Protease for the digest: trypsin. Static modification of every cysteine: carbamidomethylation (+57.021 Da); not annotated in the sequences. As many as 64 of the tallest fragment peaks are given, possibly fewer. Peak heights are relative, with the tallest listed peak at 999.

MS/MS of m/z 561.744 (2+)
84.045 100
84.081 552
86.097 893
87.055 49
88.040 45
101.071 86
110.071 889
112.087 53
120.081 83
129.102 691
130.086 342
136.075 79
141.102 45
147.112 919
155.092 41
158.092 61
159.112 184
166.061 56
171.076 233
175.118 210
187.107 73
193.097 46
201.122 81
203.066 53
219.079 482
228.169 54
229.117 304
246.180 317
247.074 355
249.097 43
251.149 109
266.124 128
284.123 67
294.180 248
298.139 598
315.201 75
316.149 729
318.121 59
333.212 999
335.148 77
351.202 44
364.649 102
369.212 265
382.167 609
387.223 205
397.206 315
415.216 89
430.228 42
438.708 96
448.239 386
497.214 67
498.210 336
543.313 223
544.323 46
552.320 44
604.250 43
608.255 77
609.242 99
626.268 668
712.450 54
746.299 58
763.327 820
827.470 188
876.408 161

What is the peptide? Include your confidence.
DMIHQYCR (very high)

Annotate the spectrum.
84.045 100 imm(Q-NH3)
84.081 552 ?
86.097 893 imm(L/I)
87.055 49 ?
88.040 45 a1
101.071 86 imm(Q)
110.071 889 imm(H)
112.087 53 imm(R-NH3)
120.081 83 ?
129.102 691 ?
130.086 342 ?
136.075 79 imm(Y)
141.102 45 ?
147.112 919 ?
155.092 41 ?
158.092 61 y1-NH3
159.112 184 ?
166.061 56 ?
171.076 233 ?
175.118 210 y1
187.107 73 ?
193.097 46 ?
201.122 81 ?
203.066 53 ?
219.079 482 a2
228.169 54 ?
229.117 304 ?
246.180 317 ?
247.074 355 b2
249.097 43 ?
251.149 109 ?
266.124 128 ?
284.123 67 ?
294.180 248 ?
298.139 598 ?
315.201 75 ?
316.149 729 ?
318.121 59 y2-NH3
333.212 999 ?
335.148 77 y2
351.202 44 ?
364.649 102 ?
369.212 265 ?
382.167 609 y5(2+)
387.223 205 ?
397.206 315 ?
415.216 89 ?
430.228 42 ?
438.708 96 y6(2+)
448.239 386 ?
497.214 67 b4
498.210 336 y3
543.313 223 ?
544.323 46 ?
552.320 44 ?
604.250 43 ?
608.255 77 y4-H2O
609.242 99 y4-NH3
626.268 668 y4
712.450 54 ?
746.299 58 y5-NH3
763.327 820 y5
827.470 188 ?
876.408 161 y6